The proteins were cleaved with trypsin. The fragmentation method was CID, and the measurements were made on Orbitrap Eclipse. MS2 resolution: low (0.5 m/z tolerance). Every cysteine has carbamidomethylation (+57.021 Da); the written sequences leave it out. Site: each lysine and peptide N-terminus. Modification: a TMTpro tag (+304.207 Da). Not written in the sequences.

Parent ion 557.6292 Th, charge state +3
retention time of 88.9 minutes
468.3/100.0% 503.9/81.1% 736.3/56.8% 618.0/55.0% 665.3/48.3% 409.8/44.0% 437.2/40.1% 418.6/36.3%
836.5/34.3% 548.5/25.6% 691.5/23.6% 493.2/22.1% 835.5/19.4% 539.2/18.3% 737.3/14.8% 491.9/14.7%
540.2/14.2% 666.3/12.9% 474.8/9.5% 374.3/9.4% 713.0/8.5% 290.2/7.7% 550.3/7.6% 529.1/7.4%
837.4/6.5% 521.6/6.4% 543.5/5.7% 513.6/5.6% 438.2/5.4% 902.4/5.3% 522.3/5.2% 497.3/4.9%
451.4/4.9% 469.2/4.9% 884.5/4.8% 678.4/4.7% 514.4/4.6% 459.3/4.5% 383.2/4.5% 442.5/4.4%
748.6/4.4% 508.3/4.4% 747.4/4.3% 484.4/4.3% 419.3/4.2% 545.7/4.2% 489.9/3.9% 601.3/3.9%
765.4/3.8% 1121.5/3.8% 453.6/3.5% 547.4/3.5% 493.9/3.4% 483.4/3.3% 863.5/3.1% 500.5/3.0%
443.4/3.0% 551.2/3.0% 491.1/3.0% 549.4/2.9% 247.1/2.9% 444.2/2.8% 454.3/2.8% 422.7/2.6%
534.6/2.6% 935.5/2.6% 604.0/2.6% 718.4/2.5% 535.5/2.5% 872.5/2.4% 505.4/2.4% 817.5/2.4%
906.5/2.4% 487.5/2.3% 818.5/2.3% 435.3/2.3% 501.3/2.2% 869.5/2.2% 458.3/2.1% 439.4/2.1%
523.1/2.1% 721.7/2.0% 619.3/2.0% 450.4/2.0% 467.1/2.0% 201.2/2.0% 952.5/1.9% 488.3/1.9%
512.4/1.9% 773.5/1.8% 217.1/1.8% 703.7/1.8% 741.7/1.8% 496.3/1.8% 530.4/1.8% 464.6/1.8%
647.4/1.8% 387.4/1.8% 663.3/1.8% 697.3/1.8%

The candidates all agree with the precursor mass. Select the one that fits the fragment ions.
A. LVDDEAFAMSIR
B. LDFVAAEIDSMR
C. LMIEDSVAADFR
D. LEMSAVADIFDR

Option D, LEMSAVADIFDR.

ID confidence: 0.99
Peaks accounted for: 290.2 (y2); 418.6 (y7^2); 437.2 (y3); 438.2 (y3 M+1); 468.3 (b6^2); 497.3 (y9^2); 503.9 (b7^2); 547.4 (b2); 550.3 (y4); 551.2 (y4 M+1); 618.0 (b9^2); 665.3 (y5); 666.3 (y5 M+1); 678.4 (b3); 691.5 (b10^2); 736.3 (y6); 737.3 (y6 M+1); 747.4 (b4-H2O); 765.4 (b4); 835.5 (y7); 836.5 (b5); 837.4 (b5 M+1); 906.5 (y8); 935.5 (b6); 1121.5 (b8)